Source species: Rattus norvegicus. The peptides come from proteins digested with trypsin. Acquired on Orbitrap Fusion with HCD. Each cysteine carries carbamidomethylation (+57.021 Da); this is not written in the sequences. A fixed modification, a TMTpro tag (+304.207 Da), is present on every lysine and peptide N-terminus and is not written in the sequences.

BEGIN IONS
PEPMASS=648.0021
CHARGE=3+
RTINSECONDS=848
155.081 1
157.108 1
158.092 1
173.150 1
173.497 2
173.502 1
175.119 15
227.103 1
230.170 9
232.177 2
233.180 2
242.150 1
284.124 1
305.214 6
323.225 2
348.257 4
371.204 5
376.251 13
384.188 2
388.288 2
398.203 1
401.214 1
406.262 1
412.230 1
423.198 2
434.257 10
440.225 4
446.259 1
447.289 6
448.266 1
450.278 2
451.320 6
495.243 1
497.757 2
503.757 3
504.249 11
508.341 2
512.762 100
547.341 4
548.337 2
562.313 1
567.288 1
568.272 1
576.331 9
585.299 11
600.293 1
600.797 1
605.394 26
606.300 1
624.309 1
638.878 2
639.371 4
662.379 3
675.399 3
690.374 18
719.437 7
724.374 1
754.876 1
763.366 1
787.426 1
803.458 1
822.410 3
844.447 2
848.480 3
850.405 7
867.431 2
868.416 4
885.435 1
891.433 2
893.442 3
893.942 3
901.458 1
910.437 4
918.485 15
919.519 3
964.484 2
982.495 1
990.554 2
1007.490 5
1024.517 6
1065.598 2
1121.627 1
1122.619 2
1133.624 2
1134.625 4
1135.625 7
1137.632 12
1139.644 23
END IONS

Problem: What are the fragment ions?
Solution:
m/z 155.08: PG internal
m/z 157.11: y1-H2O
m/z 158.09: y1-NH3
m/z 175.12: y1
m/z 227.10: PE internal
m/z 242.15: LQ internal
m/z 284.12: PGE internal
m/z 305.21: whole tag
m/z 371.20: y6²⁺
m/z 384.19: y3-NH3
m/z 401.21: y3
m/z 406.26: a1
m/z 434.26: b1
m/z 440.23: PGER internal
m/z 503.76: y9-H2O²⁺
m/z 504.25: y9-NH3²⁺
m/z 512.76: y9²⁺
m/z 547.34: b2
m/z 567.29: y5-H2O
m/z 568.27: y5-NH3
m/z 585.30: y5
m/z 624.31: PGERPS internal
m/z 675.40: b3
m/z 724.37: y6-NH3
m/z 754.88: y13²⁺
m/z 803.46: b4
m/z 901.46: b5-NH3
m/z 910.44: y8-NH3
m/z 918.49: b5
m/z 1007.49: y9-NH3
m/z 1024.52: y9

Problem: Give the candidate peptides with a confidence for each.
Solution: ELQQDPGERPSPER - confident

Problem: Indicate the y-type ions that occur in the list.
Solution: y1, y3, y5, y6, y9 and y13.

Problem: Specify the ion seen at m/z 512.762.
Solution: m/z 512.762 represents y9²⁺, namely the last 9 residues (PGERPSPER), charge 2+.